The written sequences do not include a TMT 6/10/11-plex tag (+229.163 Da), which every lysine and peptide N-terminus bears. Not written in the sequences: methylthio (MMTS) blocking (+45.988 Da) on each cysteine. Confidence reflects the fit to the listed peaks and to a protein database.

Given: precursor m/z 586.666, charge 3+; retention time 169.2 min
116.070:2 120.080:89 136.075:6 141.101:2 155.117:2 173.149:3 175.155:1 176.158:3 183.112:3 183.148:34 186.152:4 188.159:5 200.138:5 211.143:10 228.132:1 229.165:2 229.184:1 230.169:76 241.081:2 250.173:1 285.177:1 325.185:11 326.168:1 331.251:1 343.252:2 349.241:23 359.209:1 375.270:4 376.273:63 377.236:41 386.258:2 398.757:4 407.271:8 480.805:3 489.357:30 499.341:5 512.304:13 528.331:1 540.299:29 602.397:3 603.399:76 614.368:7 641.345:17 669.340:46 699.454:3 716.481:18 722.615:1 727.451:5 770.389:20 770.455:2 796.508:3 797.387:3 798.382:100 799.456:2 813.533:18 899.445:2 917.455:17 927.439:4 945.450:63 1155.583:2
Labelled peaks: y1 +K = 376.27; y2 +L = 489.36; y3 +N = 603.40; y4 +I = 716.48; y5 +P = 813.53; y5^2 = 407.27; y6^2 +F = 480.81; b1 +F = 377.24; b2 +Y = 540.30; b3 +E = 669.34; b4 +E = 798.38; b5 +F = 945.45; b7 +PI = 1155.58; y4-NH3 = 699.45; y5-NH3 = 796.51; y5-NH3^2 = 398.76; b5-H2O = 927.44; a1 = 349.24; a2 = 512.30; a3 = 641.35; a4 = 770.39; a5 = 917.46; internal PI-CO = 183.15; internal IN-CO = 200.14; internal PI = 211.14; internal IN = 228.13; internal PIN = 325.19; F immonium = 120.08; Y immonium = 136.08; cleaved tag = 230.17
Hits:
1. FYEEFPINLK (99%)
Bonds covered: 9 of 9
Source protein: N-acetylgalactosamine-6-sulfatase (Galns, Q32KJ6)
Organism: Rattus norvegicus
Precursor neutral mass: 1756.976 Da
Order not shown by the fragments: none

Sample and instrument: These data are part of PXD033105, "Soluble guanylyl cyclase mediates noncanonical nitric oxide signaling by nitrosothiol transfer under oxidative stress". The study's record names Mus musculus and Rattus norvegicus. Enzymatic digestion was performed using trypsin. Instrument = Q Exactive HF.